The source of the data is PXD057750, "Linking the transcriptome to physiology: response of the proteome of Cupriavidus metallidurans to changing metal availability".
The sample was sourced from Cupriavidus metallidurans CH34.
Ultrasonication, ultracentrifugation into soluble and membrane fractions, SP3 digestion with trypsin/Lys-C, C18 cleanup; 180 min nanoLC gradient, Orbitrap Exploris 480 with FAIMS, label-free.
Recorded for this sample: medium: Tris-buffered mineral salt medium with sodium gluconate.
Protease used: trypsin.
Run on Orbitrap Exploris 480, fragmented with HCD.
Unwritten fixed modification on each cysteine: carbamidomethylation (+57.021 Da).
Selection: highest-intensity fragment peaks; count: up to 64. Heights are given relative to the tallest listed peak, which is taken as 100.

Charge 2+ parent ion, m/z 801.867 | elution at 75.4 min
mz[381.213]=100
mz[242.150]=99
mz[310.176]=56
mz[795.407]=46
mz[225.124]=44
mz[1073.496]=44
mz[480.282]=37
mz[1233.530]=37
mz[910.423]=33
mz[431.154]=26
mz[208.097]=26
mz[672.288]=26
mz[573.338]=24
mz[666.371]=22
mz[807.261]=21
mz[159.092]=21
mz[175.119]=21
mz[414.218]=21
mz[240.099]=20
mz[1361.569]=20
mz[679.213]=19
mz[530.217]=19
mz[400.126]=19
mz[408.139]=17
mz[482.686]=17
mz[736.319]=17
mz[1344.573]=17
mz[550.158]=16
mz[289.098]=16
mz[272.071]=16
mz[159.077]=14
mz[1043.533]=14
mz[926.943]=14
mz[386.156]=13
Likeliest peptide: LQQCYDEWVAYK (confidence 0.99)
Modified residues: only the fixed ones
Elemental formula: C73H103N17O22S
Backbone bonds with an ion: 9 of 11
From protein: AFG1-like ATPase (Rmet_2047, Q1LLQ0)
Protein's organism: Cupriavidus metallidurans
Observed mass: 1601.719 Da
Fragment annotation: imm W at 159.092; b(2)-NH3 at 225.124; b(2) at 242.150; QC internal at 289.098; y(2) at 310.176; y(3) at 381.213; YDE internal at 408.139; DEW internal at 431.154; y(4) at 480.282; y(5) at 666.371; y(10)-H2O(2+) at 672.288; y(11)-H2O(2+) at 736.319; y(6) at 795.407; y(7) at 910.423; y(8) at 1073.496; y(9) at 1233.530; y(10)-NH3 at 1344.573; y(10) at 1361.569